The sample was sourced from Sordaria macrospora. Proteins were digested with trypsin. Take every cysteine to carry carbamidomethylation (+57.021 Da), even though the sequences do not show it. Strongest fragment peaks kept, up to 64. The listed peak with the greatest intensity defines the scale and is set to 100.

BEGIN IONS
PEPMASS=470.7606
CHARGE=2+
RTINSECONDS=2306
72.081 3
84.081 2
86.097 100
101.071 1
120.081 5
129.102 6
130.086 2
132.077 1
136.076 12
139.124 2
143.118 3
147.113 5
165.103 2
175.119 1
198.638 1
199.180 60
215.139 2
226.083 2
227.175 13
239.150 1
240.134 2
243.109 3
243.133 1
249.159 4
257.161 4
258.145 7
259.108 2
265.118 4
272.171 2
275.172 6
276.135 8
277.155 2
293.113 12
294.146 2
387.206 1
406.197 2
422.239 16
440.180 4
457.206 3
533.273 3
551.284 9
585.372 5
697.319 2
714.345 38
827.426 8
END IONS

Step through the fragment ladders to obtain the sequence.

The neutral mass of the precursor (m/z 470.7606, 2+) is 939.507 Da.

y ladder from the C-terminus, baseline water + proton = 19.018:
y1 147.113: +128.095 = K
y2 275.172: +128.059 = Q
y3 422.239: +147.067 = F
y4 551.284: +129.045 = E
y5 714.345: +163.061 = Y
y6 827.426: +113.081 = L/I
Whole peptide (MH+) minus the last y ion: 113.09 = L/I

Record: peptide LLYEFQK, matched; mass 939.507 Da, calculated. The ladders do not distinguish L from I.

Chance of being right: 99%
Peak annotations: {"147.113": "y1", "275.172": "y2", "422.239": "y3", "551.284": "y4", "714.345": "y5", "827.426": "y6", "227.175": "b2", "129.102": "y1-H2O", "130.086": "y1-NH3", "257.161": "y2-H2O", "258.145": "y2-NH3", "533.273": "y4-H2O", "697.319": "y5-NH3", "199.180": "a2", "249.159": "int(LY-CO)", "265.118": "int(YE-CO)", "276.135": "int(FQ)", "277.155": "int(LY)", "293.113": "int(YE)", "406.197": "int(LYE)", "440.180": "int(YEF)", "84.081": "immonium K-NH3", "86.097": "immonium L/I", "101.071": "immonium Q", "120.081": "immonium F", "136.076": "immonium Y"}